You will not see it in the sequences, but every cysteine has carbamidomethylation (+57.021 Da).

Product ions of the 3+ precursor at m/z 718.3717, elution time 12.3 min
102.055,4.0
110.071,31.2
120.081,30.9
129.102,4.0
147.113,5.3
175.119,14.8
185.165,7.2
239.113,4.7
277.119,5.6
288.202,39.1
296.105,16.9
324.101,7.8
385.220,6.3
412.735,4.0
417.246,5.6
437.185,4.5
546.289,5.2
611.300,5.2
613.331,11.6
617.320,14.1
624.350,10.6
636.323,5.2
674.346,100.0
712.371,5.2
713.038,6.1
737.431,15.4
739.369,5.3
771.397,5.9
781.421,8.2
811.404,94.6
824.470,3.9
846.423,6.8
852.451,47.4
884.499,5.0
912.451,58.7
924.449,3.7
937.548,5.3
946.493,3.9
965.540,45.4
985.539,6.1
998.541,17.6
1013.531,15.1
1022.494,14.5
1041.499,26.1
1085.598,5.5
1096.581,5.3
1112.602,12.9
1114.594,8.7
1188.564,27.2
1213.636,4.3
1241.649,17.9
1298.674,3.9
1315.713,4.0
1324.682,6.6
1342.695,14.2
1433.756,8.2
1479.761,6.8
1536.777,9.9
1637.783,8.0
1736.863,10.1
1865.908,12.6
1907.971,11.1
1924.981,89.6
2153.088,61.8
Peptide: LDLRDPAALFETHGAEEIR
Conf.: 99%
PTMs: none
Bonds covered: 14 of 18
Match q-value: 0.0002
Observed mass: 2152.093 Da
Order taken from the database: L1-D2, L3-D5, P6-A7
Annotated peaks:
674.346	y6
811.404	y7
1924.981	y17
2153.088	parent
912.451	y8
852.451	b8
965.540	b9
288.202	y2
110.071	immonium H
120.081	immonium F
1188.564	y10
1041.499	y9
1241.649	b11
175.119	y1
1342.695	b12
617.320	y5
1112.602	b10
1865.908	b17
613.331	b5
1907.971	y17-NH3
1736.863	b16
1536.777	b14
781.421	b7
1637.783	y15-H2O
1479.761	b13
1324.682	b12-H2O
385.220	internal DLR
277.119	internal FE
417.246	y3
937.548	a9
712.371	parent-H2O³⁺
546.289	y4
239.113	internal TH
102.055	immonium E
924.449	b17-H2O²⁺

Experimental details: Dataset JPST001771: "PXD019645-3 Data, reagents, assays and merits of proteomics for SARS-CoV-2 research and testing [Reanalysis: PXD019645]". Conditions of this sample: material: cells. Cleavage enzyme: trypsin. Spectra were acquired on Orbitrap Fusion Lumos.